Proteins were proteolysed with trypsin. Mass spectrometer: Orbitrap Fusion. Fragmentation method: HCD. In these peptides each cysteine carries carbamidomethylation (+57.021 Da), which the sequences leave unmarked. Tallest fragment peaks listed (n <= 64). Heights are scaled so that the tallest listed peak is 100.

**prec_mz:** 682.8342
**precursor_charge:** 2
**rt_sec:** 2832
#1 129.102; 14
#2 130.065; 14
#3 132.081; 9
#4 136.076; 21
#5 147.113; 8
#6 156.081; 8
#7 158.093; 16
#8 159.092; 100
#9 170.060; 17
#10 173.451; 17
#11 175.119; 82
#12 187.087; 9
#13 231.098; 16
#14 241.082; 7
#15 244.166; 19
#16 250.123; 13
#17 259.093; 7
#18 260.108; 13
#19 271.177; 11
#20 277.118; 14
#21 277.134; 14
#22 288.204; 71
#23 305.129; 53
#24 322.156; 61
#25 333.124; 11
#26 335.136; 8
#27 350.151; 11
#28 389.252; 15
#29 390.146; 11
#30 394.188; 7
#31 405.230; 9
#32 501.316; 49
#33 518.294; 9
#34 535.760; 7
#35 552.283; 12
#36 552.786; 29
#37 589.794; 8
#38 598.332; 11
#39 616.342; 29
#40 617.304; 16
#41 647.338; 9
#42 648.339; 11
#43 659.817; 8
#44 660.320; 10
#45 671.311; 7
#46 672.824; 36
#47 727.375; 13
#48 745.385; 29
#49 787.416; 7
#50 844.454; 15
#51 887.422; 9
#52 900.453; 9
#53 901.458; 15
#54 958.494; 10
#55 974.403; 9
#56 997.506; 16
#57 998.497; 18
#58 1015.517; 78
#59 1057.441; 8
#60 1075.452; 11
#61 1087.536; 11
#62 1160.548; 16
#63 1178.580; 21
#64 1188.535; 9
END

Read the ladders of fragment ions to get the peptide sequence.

Precursor m/z 682.8342, charge 2+, neutral mass 1363.654 Da.

y ladder as read from the C-terminus, with water plus a proton (19.018) as the base:
y1 147.113: +128.095 = K
y2 244.166: +97.053 = P
y4 501.316: +257.150 = possibly E + K, or R + T
y5 616.342: +115.026 = tentatively D
y6 745.385: +129.043 = E
y7 844.454: +99.069 = V
y8 958.494: +114.040 = N
y9 1015.517: +57.023 = G
y10 1178.580: +163.063 = Y
Intact peptide (MH+) less the final y ion: 186.08 = W

Putting the steps together: WYGNVE<115.026><257.150>PK. This is not a full sequence.

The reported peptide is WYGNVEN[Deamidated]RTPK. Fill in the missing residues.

N[Deamidated] accounts for the 115.026 gap (calc. 115.027).
RT accounts for the 257.150 gap (calc. 257.149).
The peptide's calculated mass is 1363.652 Da.

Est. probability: 98%
Labelled peaks: [(147.113, "y(1)"), (244.166, "y(2)"), (501.316, "y(4)"), (616.342, "y(5)"), (745.385, "y(6)"), (844.454, "y(7)"), (958.494, "y(8)"), (1015.517, "y(9)"), (1178.580, "y(10)"), (589.794, "y(10)^2+"), (350.151, "b(2)"), (129.102, "y(1)-H2O"), (598.332, "y(5)-H2O"), (727.375, "y(6)-H2O"), (997.506, "y(9)-H2O"), (998.497, "y(9)-NH3"), (322.156, "a(2)"), (335.136, "internal-YGN"), (136.076, "imm Y"), (159.092, "imm W")]